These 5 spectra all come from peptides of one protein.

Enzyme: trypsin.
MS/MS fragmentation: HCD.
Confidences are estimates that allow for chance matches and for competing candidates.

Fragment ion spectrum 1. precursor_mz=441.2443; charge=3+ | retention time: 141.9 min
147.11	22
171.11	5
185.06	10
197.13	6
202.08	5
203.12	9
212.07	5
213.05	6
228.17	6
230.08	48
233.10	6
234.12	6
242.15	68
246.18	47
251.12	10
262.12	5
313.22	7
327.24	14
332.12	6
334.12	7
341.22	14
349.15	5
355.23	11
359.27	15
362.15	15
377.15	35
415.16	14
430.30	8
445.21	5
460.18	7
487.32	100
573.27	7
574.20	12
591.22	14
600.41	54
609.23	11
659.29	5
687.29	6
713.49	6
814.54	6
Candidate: DNFMTLLGAIVK (confidence 99%)
Identified fragments:
m/z 147.11: y1
m/z 171.11: internal-LG
m/z 202.08: a2
m/z 212.07: b2-H2O
m/z 213.05: b2-NH3
m/z 228.17: y2-H2O
m/z 230.08: b2
m/z 233.10: internal-MT
m/z 234.12: internal-NF-CO
m/z 242.15: internal-LGA
m/z 246.18: y2
m/z 262.12: internal-NF
m/z 341.22: internal-GAIV
m/z 349.15: a3
m/z 355.23: internal-LLGA
m/z 359.27: y3
m/z 377.15: b3
m/z 430.30: y4
m/z 487.32: y5
m/z 591.22: b5-H2O
m/z 600.41: y6
m/z 609.23: b5
m/z 713.49: y7
m/z 814.54: y8

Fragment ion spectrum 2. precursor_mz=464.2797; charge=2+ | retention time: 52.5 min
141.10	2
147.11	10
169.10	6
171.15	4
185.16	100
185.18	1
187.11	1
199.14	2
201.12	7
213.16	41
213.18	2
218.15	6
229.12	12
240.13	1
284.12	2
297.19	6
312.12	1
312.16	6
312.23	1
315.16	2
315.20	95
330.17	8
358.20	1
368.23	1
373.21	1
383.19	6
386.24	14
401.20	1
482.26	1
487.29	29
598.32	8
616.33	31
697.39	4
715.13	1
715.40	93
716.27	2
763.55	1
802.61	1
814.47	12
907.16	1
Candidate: LVVETAPAK (confidence 99%)
Identified fragments:
m/z 141.10: internal-AP-CO
m/z 147.11: y1
m/z 169.10: internal-AP
m/z 171.15: internal-VV-CO
m/z 185.16: a2
m/z 199.14: internal-VV
m/z 201.12: y2-NH3
m/z 213.16: b2
m/z 218.15: y2
m/z 229.12: internal-VE
m/z 240.13: internal-APA
m/z 297.19: y3-H2O
m/z 312.16: internal-VET-H2O
m/z 312.23: b3
m/z 315.20: y3
m/z 330.17: internal-VET
m/z 358.20: y7++
m/z 368.23: y4-H2O
m/z 386.24: y4
m/z 401.20: internal-VETA
m/z 487.29: y5
m/z 598.32: y6-H2O
m/z 616.33: y6
m/z 697.39: y7-H2O
m/z 715.40: y7
m/z 814.47: y8

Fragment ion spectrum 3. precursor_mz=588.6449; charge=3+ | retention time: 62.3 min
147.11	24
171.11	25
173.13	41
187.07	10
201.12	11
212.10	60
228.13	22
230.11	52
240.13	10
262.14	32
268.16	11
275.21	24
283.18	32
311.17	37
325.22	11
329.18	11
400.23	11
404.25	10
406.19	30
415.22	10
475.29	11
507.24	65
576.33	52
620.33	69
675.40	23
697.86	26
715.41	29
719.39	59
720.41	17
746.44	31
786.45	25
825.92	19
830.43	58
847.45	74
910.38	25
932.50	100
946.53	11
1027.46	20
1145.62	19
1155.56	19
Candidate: IGTVTM[Oxidation]NVGEAVTAEKK (confidence 99%)
Identified fragments:
m/z 147.11: y1
m/z 171.11: b2
m/z 275.21: y2
m/z 311.17: internal-AEK-H2O
m/z 329.18: internal-AEK
m/z 404.25: y3
m/z 475.29: y4
m/z 576.33: y5
m/z 675.40: y6
m/z 746.44: y7
m/z 825.92: y16++
m/z 932.50: y9
m/z 1145.62: y11

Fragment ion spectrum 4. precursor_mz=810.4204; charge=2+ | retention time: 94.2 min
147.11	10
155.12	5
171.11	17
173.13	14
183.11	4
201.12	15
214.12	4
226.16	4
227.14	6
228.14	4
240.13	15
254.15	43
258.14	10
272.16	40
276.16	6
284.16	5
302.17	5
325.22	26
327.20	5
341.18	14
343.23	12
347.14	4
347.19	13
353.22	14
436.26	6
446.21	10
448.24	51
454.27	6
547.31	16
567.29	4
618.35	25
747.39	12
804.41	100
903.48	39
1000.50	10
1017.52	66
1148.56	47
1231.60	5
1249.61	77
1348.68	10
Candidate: IGTVTMNVGEAVTAEK (confidence 99%)
Identified fragments:
m/z 147.11: y1
m/z 171.11: b2
m/z 173.13: internal-TV-CO
m/z 183.11: internal-TV-H2O
m/z 201.12: internal-TV
m/z 214.12: internal-NV
m/z 254.15: b3-H2O
m/z 258.14: y2-H2O
m/z 272.16: b3
m/z 276.16: y2
m/z 284.16: internal-TVT-H2O
m/z 302.17: internal-TVT
m/z 347.14: internal-TMN
m/z 347.19: y3
m/z 353.22: b4-H2O
m/z 446.21: internal-VTMN
m/z 448.24: y4
m/z 454.27: b5-H2O
m/z 547.31: y5
m/z 618.35: y6
m/z 747.39: y7
m/z 804.41: y8
m/z 903.48: y9
m/z 1000.50: y10-NH3
m/z 1017.52: y10
m/z 1148.56: y11
m/z 1231.60: y12-H2O
m/z 1249.61: y12
m/z 1348.68: y13

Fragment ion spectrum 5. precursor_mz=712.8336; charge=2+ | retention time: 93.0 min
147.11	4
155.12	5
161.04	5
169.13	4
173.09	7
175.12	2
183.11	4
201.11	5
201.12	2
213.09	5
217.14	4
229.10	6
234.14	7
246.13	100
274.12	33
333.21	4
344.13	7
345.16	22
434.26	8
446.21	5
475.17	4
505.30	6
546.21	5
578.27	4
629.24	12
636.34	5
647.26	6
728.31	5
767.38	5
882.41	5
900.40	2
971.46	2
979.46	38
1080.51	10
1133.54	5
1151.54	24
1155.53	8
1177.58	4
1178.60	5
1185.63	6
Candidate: C[Carbamidomethyl]IATPDMMATVSK (confidence 99%)
Identified fragments:
m/z 147.11: y1
m/z 173.09: internal-AT
m/z 183.11: internal-TV-H2O
m/z 201.12: internal-TV
m/z 213.09: internal-PD
m/z 234.14: y2
m/z 246.13: a2
m/z 274.12: b2
m/z 333.21: y3
m/z 344.13: internal-PDM
m/z 345.16: b3
m/z 434.26: y4
m/z 446.21: b4
m/z 475.17: internal-PDMM
m/z 505.30: y5
m/z 546.21: internal-PDMMA
m/z 636.34: y6
m/z 647.26: internal-PDMMAT
m/z 767.38: y7
m/z 882.41: y8
m/z 979.46: y9
m/z 1080.51: y10
m/z 1133.54: y11-H2O
m/z 1151.54: y11

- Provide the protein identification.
  Large ribosomal subunit protein uL1 (rplA, Q6MJ04, Bdellovibrio bacteriovorus).

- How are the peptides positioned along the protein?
  LVVETAPAK (27-35), CIATPDMMATVSK (112-124), IGTVTMNVGEAVTAEK (140-155), IGTVTMNVGEAVTAEKK (140-156), DNFMTLLGAIVK (185-196).

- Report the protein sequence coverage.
  Residue count: 51 covered of 234 total (22%).